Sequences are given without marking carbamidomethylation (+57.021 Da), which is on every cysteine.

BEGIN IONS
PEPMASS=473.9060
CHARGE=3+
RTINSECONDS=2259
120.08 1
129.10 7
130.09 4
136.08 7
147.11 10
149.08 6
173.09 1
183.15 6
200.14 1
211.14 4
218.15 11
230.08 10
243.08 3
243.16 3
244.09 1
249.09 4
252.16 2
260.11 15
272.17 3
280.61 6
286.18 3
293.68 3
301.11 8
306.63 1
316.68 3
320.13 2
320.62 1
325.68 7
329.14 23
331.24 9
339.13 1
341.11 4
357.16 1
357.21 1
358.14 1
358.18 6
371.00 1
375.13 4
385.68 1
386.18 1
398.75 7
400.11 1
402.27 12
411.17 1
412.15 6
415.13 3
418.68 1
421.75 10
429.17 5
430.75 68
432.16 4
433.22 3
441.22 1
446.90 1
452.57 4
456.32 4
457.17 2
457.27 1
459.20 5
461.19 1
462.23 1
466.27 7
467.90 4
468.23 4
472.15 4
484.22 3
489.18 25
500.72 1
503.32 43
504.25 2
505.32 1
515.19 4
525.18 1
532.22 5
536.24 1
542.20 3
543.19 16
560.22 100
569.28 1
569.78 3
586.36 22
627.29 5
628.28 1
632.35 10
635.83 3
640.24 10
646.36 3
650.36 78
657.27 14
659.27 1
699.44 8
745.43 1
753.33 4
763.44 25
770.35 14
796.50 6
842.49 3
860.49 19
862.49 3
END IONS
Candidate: MQDNAPLM(ox)TALAK
Match confidence: 99%
Other candidates: none close
Modified residues: oxidation on M8
Calculated monoisotopic mass: 1418.6898 Da
Precursor error: +4.5 ppm
Explained intensity: 85%
Backbone bonds with an ion: 11 of 12
Species: Homo sapiens
Labelled peaks: 147.11 [y(1)]; 218.15 [y(2)]; 331.24 [y(3)]; 402.27 [y(4)]; 503.32 [y(5)]; 252.16 [y(5)^2+]; 650.36 [y(6)]; 325.68 [y(6)^2+]; 763.44 [y(7)]; 860.49 [y(8)]; 430.75 [y(8)^2+]; 466.27 [y(9)^2+]; 260.11 [b(2)]; 375.13 [b(3)]; 489.18 [b(4)]; 560.22 [b(5)]; 657.27 [b(6)]; 770.35 [b(7)]; 129.10 [y(1)-H2O]; 130.09 [y(1)-NH3]; 200.14 [y(2)-H2O]; 243.16 [y(5)-H2O^2+]; 586.36 [y(6)-CH4SO]; 632.35 [y(6)-H2O]; 293.68 [y(6)-CH4SO^2+]; 316.68 [y(6)-H2O^2+]; 699.44 [y(7)-CH4SO]; 745.43 [y(7)-H2O]; 796.50 [y(8)-CH4SO]; 842.49 [y(8)-H2O]; 398.75 [y(8)-CH4SO^2+]; 421.75 [y(8)-H2O^2+]; 457.27 [y(9)-H2O^2+]; 635.83 [y(12)-H2O^2+]; 243.08 [b(2)-NH3]; 472.15 [b(4)-NH3]; 542.20 [b(5)-H2O]; 543.19 [b(5)-NH3]; 640.24 [b(6)-NH3]; 753.33 [b(7)-NH3]; 461.19 [a(4)]; 532.22 [a(5)]; 452.57 [p-CH4SO^3+]; 467.90 [p-H2O^3+]; 468.23 [p-NH3^3+]; 173.09 [internal-TA]; 183.15 [internal-PL-CO]; 211.14 [internal-PL]; 230.08 [internal-DN]; 244.09 [internal-QD]; 249.09 [internal-M(ox)T]; 286.18 [internal-TAL]; 301.11 [internal-DNA]; 320.13 [internal-M(ox)TA]; 357.21 [internal-TALA]; 358.18 [internal-PLM(ox)]; 429.17 [internal-QDNA]; 433.22 [internal-LM(ox)TA]

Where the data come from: Organism of origin: Homo sapiens. For digestion, trypsin was used. The experiment used HCD for fragmentation.